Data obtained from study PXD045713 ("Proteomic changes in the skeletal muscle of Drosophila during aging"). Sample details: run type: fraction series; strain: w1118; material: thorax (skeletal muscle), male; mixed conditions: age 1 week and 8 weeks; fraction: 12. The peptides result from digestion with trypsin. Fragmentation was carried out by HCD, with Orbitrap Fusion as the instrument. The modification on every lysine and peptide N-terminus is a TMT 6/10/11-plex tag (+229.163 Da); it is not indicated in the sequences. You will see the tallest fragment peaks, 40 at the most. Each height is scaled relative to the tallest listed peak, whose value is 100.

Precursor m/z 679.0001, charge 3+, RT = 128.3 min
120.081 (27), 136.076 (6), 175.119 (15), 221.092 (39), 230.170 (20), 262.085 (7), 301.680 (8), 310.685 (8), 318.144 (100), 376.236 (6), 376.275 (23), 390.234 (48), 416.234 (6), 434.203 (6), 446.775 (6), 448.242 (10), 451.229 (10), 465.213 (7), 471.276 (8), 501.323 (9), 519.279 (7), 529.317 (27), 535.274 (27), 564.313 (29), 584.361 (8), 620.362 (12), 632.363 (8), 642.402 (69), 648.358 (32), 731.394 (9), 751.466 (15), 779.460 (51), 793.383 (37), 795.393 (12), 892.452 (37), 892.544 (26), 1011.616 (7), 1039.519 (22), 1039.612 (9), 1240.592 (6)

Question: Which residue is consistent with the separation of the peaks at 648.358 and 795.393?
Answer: With a residue mass of 147.035, methionine (M) with oxidation matches the gap of 147.035.

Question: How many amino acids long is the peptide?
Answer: 15 residues.

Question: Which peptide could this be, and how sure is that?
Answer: {"AM[+15.9949]SIM[+15.9949]NSFVNDIFER": 0.99}

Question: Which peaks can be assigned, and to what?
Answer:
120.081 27 imm F
136.076 6 ?
175.119 15 y1
221.092 39 ?
230.170 20 cleaved tag
262.085 7 ?
301.680 8 ?
310.685 8 ?
318.144 100 ?
376.236 6 ?
376.275 23 ?
390.234 48 ?
416.234 6 ?
434.203 6 y3-NH3
446.775 6 ?
448.242 10 b2
451.229 10 y3
465.213 7 ?
471.276 8 b3-CH4SO
501.323 9 ?
519.279 7 ?
529.317 27 ?
535.274 27 b3
564.313 29 y4
584.361 8 b4-CH4SO
620.362 12 a4
632.363 8 ?
642.402 69 ?
648.358 32 b4
731.394 9 b5-CH4SO
751.466 15 ?
779.460 51 ?
793.383 37 y6
795.393 12 b5
892.452 37 y7
892.544 26 ?
1011.616 7 ?
1039.519 22 y8
1039.612 9 ?
1240.592 6 y10

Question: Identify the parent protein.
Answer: Histone H2B (His2B, P02283), residues 56 to 70.

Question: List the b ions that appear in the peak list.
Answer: b2, b3, b4 and b5.

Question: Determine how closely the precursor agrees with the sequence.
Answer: We calculate m/z 678.9991, so the error is +1.5 ppm.

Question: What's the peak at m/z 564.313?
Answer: That peak, m/z 564.313, is y4: the last 4 residues (IFER), charge 1+.